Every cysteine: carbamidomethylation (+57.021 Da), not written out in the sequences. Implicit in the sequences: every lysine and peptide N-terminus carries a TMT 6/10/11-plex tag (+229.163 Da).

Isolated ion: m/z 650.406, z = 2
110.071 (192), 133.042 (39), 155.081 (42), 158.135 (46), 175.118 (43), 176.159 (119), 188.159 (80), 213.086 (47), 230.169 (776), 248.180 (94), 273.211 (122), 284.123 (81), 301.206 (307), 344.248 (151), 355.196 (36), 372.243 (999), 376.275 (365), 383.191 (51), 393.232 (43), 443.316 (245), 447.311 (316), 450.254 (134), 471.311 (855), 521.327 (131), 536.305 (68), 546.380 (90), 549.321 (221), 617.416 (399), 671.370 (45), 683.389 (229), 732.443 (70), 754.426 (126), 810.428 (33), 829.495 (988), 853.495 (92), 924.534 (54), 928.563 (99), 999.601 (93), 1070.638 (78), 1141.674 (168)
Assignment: AAVPDAVAK [99%]
Elemental formula: C53[13C]8H104N12[15N]2O16
Monoisotopic mass: 1298.7964 Da
Explained intensity: 80%
Backbone bonds with an ion: 8 of 8
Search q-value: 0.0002
Source protein: Sodium/potassium-transporting ATPase subunit alpha (NEMVEDRAFT_v1g245490, A7SII2)
Protein positions: 633-641
Neutral mass: 1298.797 Da
Residues the ladder does not order: none
Peak assignments: 213.086 int PD, 230.169 cleaved tag, 273.211 a1, 284.123 int PDA, 301.206 b1, 344.248 a2, 372.243 b2, 376.275 y1, 383.191 int AVPD, 443.316 a3, 447.311 y2, 471.311 b3, 546.380 y3, 617.416 y4, 683.389 b5, 732.443 y5, 754.426 b6, 829.495 y6, 853.495 b7, 924.534 b8, 928.563 y7, 999.601 y8

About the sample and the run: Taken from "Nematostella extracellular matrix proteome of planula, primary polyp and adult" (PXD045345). Taxonomy: Nematostella vectensis. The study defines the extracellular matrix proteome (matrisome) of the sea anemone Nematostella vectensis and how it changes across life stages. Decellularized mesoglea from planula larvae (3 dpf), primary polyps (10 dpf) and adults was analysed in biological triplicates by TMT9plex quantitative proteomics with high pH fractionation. Sample conditions: material: decellularized mesoglea (extracellular matrix). The protease here was trypsin. The mass spectrometer was Q Exactive.